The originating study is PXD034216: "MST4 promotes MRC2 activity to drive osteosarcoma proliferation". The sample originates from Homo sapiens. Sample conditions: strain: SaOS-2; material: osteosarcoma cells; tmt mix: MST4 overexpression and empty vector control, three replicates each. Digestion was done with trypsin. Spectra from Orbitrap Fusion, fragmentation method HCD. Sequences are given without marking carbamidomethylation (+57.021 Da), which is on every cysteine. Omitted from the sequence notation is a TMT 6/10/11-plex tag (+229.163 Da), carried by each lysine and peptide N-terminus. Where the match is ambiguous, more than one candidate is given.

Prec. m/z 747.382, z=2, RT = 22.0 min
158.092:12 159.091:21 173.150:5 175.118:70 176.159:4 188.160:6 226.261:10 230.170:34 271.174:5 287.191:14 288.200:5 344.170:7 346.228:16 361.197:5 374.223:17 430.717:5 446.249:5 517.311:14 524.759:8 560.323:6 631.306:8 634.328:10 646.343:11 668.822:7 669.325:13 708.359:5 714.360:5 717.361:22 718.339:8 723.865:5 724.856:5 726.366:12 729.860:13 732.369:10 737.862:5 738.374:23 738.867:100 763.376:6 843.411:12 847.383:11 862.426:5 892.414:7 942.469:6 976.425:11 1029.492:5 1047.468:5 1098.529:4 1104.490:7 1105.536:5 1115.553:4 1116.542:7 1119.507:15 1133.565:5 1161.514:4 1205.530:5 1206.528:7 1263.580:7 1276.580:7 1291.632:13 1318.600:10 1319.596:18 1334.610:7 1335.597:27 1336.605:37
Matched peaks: y(1) (175.118), y(2) (361.197), y(5) (634.328), y(6) (763.376), y(7) (892.414), y(8)²⁺ (524.759), b(2) (446.249), b(5)²⁺ (430.717), b(8) (1133.565), y(1)-NH3 (158.092), y(2)-NH3 (344.170), b(4)-NH3 (714.360), b(5)-NH3 (843.411), b(6)-NH3 (942.469), b(7)-NH3 (1029.492), b(8)-H2O (1115.553), b(8)-NH3 (1116.542), precursor-H2O²⁺ (738.374), precursor-NH3²⁺ (738.867), imm W (159.091), whole tag (230.170)
Sequence: SEREEVSSWR (very strong, 99%)
Mods: only the fixed ones
Chemical formula: C60[13C]4H101N18[15N]O22
Monoisotopic mass: 1492.7473 Da
Matched intensity: 45%
Cleavages seen: 6 of 9
Protein: Eukaryotic translation initiation factor 3 subunit A (EIF3A, Q14152)
Taxon: Homo sapiens